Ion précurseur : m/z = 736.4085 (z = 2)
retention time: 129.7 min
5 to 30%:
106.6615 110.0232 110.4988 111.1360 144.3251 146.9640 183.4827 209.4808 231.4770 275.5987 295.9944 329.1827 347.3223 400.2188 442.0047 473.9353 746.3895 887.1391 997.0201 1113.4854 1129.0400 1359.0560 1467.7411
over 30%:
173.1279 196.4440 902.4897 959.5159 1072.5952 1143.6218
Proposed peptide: SLQALGDVISAELR - fairly confident
Mods: none; Elemental formula: C63H110N18O22; Matched intensity: 36%; Bonds covered: 4 of 13; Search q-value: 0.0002; Observed mass: 1470.802 Da; Residues whose order the peaks leave open: S1-Q3, D7-R14
Assigned peaks: 902.4897 = y8; 959.5159 = y9; 1072.5952 = y10; 1143.6218 = y11; 329.1827 = b3; 400.2188 = b4; 173.1279 = a2

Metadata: This sample is of Sparus aurata origin. Recorded for this sample: material: skin mucus; treatment: hypoxia. Proteolytic enzyme: trypsin. Instrument: Q Exactive.